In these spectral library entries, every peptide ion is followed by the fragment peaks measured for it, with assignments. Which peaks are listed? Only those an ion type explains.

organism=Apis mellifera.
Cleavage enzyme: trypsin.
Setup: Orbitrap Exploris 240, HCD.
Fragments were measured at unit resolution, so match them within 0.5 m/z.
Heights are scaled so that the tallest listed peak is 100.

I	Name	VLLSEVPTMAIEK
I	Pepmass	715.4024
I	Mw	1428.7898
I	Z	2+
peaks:
129.16 (rel. int. 30) "y1-H2O"
147.20 (rel. int. 18) "y1"
185.20 (rel. int. 100) "a2"
213.20 (rel. int. 75) "b2"
258.15 (rel. int. 22) "y2-H2O"
276.25 (rel. int. 23) "y2"
298.23 (rel. int. 15) "a3"
326.28 (rel. int. 12) "b3"
385.25 (rel. int. 12) "a4"
460.31 (rel. int. 12) "y4"
514.26 (rel. int. 26) "a5"
789.52 (rel. int. 50) "y7"
790.43 (rel. int. 22) "y7 M+1"
888.64 (rel. int. 13) "y8"
1104.68 (rel. int. 15) "y10"
$$$$
Confidence: very strong, 99%

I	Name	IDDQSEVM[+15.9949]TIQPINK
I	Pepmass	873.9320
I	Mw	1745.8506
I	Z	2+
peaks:
147.16 (rel. int. 13) "y1"
201.16 (rel. int. 10) "a2"
211.18 (rel. int. 9) "b2-H2O"
229.16 (rel. int. 20) "b2"
243.22 (rel. int. 10) "y2-H2O"
244.21 (rel. int. 26) "y2-NH3"
261.24 (rel. int. 45) "y2"
316.20 (rel. int. 9) "a3"
344.25 (rel. int. 17) "b3"
374.33 (rel. int. 9) "y3"
453.27 (rel. int. 11) "y4-H2O"
454.31 (rel. int. 14) "y4-NH3 or b4-H2O"
471.34 (rel. int. 100) "y4"
472.30 (rel. int. 25) "b4"
473.29 (rel. int. 6) "b4 M+1"
541.23 (rel. int. 9) "b5-H2O"
559.22 (rel. int. 6) "b5"
581.36 (rel. int. 13) "y5-H2O"
582.36 (rel. int. 21) "y5-NH3"
813.50 (rel. int. 8) "y7"
960.55 (rel. int. 9) "y8"
1059.66 (rel. int. 6) "y9"
$$$$
Confidence: very strong, 99%

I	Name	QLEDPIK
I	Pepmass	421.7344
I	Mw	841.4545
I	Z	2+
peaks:
101.16 (rel. int. 31) "a1"
129.20 (rel. int. 67) "y1-H2O"
147.18 (rel. int. 100) "y1"
214.16 (rel. int. 23) "a2"
224.26 (rel. int. 24) "b2-H2O"
260.18 (rel. int. 27) "y2"
353.22 (rel. int. 22) "b3-H2O"
357.32 (rel. int. 84) "y3"
358.20 (rel. int. 16) "y3 M+1"
468.30 (rel. int. 53) "b4-H2O"
472.33 (rel. int. 15) "y4"
565.34 (rel. int. 14) "b5-H2O"
583.38 (rel. int. 13) "b5 or y5-H2O"
601.35 (rel. int. 17) "y5"
$$$$
Confidence: very strong, 98%

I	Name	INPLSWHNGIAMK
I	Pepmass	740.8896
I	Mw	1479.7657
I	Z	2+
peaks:
129.18 (rel. int. 59) "y1-H2O"
147.20 (rel. int. 67) "y1"
159.14 (rel. int. 32) "imm(W)"
200.25 (rel. int. 43) "a2"
211.15 (rel. int. 70) "b2-NH3"
228.19 (rel. int. 100) "b2"
261.14 (rel. int. 28) "y2-NH3"
278.19 (rel. int. 40) "y2"
325.22 (rel. int. 34) "b3"
349.21 (rel. int. 29) "y3"
462.29 (rel. int. 22) "y4"
519.31 (rel. int. 30) "y5"
525.27 (rel. int. 24) "b5"
633.38 (rel. int. 52) "y6"
770.42 (rel. int. 51) "y7"
956.55 (rel. int. 26) "y8"
1043.57 (rel. int. 63) "y9"
1253.82 (rel. int. 33) "y11"
$$$$
Confidence: very strong, 99%